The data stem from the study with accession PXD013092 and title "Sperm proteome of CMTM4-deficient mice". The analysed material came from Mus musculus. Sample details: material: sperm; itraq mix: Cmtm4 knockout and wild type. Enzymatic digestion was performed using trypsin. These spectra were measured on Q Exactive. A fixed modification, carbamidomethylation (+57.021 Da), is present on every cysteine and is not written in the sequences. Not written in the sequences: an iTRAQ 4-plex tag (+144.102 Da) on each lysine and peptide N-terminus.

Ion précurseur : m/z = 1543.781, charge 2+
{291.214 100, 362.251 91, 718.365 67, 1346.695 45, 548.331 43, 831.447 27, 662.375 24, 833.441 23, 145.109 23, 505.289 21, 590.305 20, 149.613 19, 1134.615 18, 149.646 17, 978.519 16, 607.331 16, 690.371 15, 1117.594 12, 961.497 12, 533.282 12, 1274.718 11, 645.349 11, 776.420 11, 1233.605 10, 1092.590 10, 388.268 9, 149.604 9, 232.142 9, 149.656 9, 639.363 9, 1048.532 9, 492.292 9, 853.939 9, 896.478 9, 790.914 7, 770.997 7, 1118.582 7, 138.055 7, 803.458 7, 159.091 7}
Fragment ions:
  291.21 y1 +K
  362.25 y2 +A
  548.33 y3 +W
  662.38 y4 +N
  776.42 y5 +N
  833.44 y6 +G
  961.50 y8 +GA
  1048.53 y9 +S
  1233.61 y11 +GQ
  232.14 b1 +S
  533.28 b4 +GPF
  590.31 b5 +G
  718.37 b6 +Q
  831.45 b7 +I
  978.52 b8 +F
  1134.62 b9 +R
  1346.70 b11 +PD
  853.94 b14++ +NFV
  645.35 y4-NH3
  1117.59 b9-NH3
  505.29 a4
  690.37 a6
  803.46 a7
  159.09 Imm-W
  145.11 cleaved tag
Proposed peptide: SGPFGQIFRPDNFVFGQSGAGNNWAK
Match probability: 99%
Calculated mass: 3085.5402 Da | Bonds covered: 18 of 25 | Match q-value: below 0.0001 | Precursor neutral mass: 3085.547 Da | Residues whose order the peaks leave open: G2-F4, P10-D11, N12-V14, G16-Q17, G19-A20